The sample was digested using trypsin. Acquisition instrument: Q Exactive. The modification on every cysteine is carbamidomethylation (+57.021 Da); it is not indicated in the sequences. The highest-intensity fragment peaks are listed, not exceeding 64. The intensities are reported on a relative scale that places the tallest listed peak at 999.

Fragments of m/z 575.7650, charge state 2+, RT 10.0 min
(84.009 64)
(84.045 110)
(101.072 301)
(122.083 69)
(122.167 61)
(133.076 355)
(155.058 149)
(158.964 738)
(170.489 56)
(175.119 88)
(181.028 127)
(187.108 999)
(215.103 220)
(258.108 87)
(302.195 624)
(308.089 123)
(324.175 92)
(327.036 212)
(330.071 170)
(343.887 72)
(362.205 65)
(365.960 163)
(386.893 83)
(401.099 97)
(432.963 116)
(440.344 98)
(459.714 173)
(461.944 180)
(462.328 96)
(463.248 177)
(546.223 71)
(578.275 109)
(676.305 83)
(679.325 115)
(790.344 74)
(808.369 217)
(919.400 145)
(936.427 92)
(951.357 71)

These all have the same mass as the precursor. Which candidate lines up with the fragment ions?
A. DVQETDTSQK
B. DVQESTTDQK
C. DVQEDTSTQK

Choose A, DVQETDTSQK.

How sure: near certain
Assigned peaks: [(84.045, "Imm-E-H2O"), (101.072, "Imm-Q"), (187.108, "a2"), (215.103, "b2"), (362.205, "y3"), (459.714, "y8-H2O(2+)"), (463.248, "y4"), (578.275, "y5"), (679.325, "y6"), (808.369, "y7"), (919.400, "y8-NH3"), (936.427, "y8")]